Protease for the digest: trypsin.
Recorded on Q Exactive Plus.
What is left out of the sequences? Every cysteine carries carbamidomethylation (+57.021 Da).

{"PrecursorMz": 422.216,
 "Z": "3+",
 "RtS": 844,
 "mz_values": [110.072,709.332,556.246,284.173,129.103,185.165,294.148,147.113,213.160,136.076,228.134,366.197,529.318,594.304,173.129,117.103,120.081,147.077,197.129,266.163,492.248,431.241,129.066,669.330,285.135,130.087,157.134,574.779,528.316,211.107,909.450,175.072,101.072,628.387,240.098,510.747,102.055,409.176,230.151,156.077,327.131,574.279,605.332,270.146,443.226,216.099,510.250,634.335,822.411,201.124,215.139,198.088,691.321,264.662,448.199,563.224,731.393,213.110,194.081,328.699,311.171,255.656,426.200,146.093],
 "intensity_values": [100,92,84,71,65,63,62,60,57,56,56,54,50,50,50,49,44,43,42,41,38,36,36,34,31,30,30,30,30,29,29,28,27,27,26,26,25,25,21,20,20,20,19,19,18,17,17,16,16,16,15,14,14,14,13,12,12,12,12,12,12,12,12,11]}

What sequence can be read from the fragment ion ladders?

The uncharged mass of the precursor at m/z 422.216 (3+) is 1263.626 Da.

y ions read from the C-terminal end; the starting point is water plus a proton (19.018):
y1 147.113: +128.095 = K
y2 284.173: +137.060 = H
y3 431.241: +147.068 = F
y4 594.304: +163.063 = Y
y5 709.332: +115.028 = D
y6 822.411: +113.079 = L/I
y7 909.450: +87.039 = S
Last y ion to MH+: 355.18 = a gap, left open

The b series is read from the N-terminus and starts from a proton (1.007):
b2 228.134: +227.127 = a gap (could be A + R, or L/I + N, or Q + V, in either order)
b4 443.226: +215.092 = a gap (could be N + T, or Q + S, in either order)

Joining the ladders at b 228.134 and y 909.450: 128.06 = Q

Putting the steps together: <227.127>QSLDYFHK. This is not a full sequence. L = Leu or Ile.

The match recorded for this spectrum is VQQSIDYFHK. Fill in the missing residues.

Gap 227.127 -> VQ (227.127)
Whole peptide: calculated 1263.625 Da, measured 1263.626.

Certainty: 0.99
Marked peaks:
mz,ion
101.072,immonium Q
110.072,immonium H
120.081,immonium F
129.103,y1-H2O
130.087,y1-NH3
136.076,immonium Y
147.113,y1
211.107,b2-NH3
228.134,b2
266.163,y2-H2O
284.173,y2
426.200,b4-NH3
431.241,y3
443.226,b4
448.199,internal YFH
510.250,y8-H2O^2+
510.747,y8-NH3^2+
563.224,internal DYFH
574.279,y9-H2O^2+
574.779,y9-NH3^2+
594.304,y4
691.321,y5-H2O
709.332,y5
822.411,y6
909.450,y7